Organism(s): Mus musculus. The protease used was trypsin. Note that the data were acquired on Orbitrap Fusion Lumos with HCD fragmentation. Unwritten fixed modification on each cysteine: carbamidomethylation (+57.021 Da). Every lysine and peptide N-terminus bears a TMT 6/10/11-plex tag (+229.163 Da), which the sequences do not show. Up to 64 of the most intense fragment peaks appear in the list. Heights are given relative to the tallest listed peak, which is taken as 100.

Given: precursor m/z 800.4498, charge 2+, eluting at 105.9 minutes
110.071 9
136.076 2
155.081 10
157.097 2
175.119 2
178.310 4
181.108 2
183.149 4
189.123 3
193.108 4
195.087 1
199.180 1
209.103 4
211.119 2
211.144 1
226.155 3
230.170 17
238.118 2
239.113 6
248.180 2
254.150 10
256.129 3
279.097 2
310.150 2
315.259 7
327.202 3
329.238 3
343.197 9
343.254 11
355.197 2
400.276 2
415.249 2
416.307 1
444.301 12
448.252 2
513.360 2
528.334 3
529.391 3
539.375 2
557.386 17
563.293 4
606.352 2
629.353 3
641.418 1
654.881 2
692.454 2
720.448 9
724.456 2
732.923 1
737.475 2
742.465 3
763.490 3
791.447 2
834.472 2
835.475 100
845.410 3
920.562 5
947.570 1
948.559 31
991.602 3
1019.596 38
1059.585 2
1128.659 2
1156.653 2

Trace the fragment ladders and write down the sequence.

Precursor at m/z 800.4498 and 2+, hence neutral mass 1598.885 Da.

b series, N-terminal end first, starting from the mass of a proton (1.007):
b1 343.254: +342.247 = L/I with the terminal +229.16
b2 444.301: +101.047 = T
b3 557.386: +113.085 = L/I
b4 720.448: +163.062 = Y
b5 835.475: +115.027 = D
b6 948.559: +113.084 = L/I
b7 1019.596: +71.037 = A
b8 1156.653: +137.057 = H
Taking water and the last b ion from MH+ leaves 425.23 = a gap that this step does not resolve

Reading, N- to C-terminus: LTLYDLAH<gap 425.23> (unresolved stretches are given as masses). L = Leu or Ile.

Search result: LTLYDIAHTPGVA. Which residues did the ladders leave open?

TPGVA accounts for the 425.23 gap (calc. 425.227).
Peptide mass: 1598.887 Da (calculated).

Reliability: firm
Annotation: {"immonium H": 110.071, "immonium Y": 136.076, "internal-PG": 155.081, "internal-GV": 157.097, "internal-AH-CO": 181.108, "y2": 189.123, "internal-AH": 209.103, "internal-HT-CO": 211.119, "whole tag": 230.170, "internal-TPG-H2O": 238.118, "internal-HT": 239.113, "internal-PGV": 254.150, "internal-TPG": 256.129, "internal-YD": 279.097, "internal-AHT": 310.150, "a1": 315.259, "y4": 343.197, "b1": 343.254, "internal-TPGV": 355.197, "a2": 416.307, "b2": 444.301, "a3": 529.391, "b3-H2O": 539.375, "b3": 557.386, "y6-H2O": 563.293, "b9^2+": 629.353, "a4": 692.454, "b4": 720.448, "parent-H2O^2+": 791.447, "b5": 835.475, "a6": 920.562, "b6": 948.559, "a7": 991.602, "b7": 1019.596, "a8": 1128.659, "b8": 1156.653}